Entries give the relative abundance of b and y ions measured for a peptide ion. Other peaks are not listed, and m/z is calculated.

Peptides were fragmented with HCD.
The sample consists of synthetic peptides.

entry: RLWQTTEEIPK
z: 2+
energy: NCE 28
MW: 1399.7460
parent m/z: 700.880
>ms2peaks
147.113, 6 "y1"
244.166, 100 "y2"
357.250, 6 "y3"
458.238, 1 "b7^2+"
486.292, 3 "y4"
522.759, 5 "b8^2+"
584.330, 3 "b4"
685.378, 3 "b5"
786.426, 4 "b6"
915.468, 11 "b7"
1044.511, 58 "b8"
1157.595, 90 "b9"

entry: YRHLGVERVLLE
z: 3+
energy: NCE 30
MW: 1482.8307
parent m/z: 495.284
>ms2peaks
148.060, 36 "y1"
229.119, 6 "b3^2+"
261.145, 13 "y2"
285.661, 4 "b4^2+"
314.172, 11 "b5^2+"
320.172, 6 "b2"
363.706, 3 "b6^2+"
428.227, 2 "b7^2+"
457.231, 29 "b3"
506.278, 15 "b8^2+"
555.812, 21 "b9^2+"
570.315, 2 "b4"
612.354, 100 "b10^2+"
627.336, 7 "b5"
629.398, 3 "y5"
660.891, 2 "y11^2+"
668.896, 53 "b11^2+"
726.405, 1 "b6"
758.441, 11 "y6"
857.509, 5 "y7"
914.531, 15 "y8"

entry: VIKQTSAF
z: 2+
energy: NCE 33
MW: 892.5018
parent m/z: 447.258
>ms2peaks
166.086, 100 "y1"
213.160, 12 "b2"
237.123, 20 "y2"
324.155, 2 "y3"
341.182, 2 "y6^2+"
341.255, 2 "b3"
425.203, 2 "y4"
469.313, 5 "b4"
553.262, 3 "y5"
570.361, 3 "b5"
657.393, 5 "b6"
681.357, 57 "y6"
728.430, 5 "b7"
794.441, 11 "y7"

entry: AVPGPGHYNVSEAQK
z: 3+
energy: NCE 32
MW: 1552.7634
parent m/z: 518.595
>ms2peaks
147.113, 17 "y1"
171.113, 24 "b2"
275.171, 9 "y2"
346.208, 17 "y3"
447.217, 5 "b9^2+"
475.251, 8 "y4"
538.262, 16 "y9^2+"
562.283, 34 "y5"
566.773, 7 "y10^2+"
615.299, 71 "y11^2+"
640.307, 2 "b13^2+"
643.810, 98 "y12^2+"
661.352, 17 "y6"
692.336, 100 "y13^2+"
775.394, 27 "y7"
938.458, 22 "y8"
1075.517, 5 "y9"
1132.538, 5 "y10"
1229.591, 1 "y11"
1286.612, 1 "y12"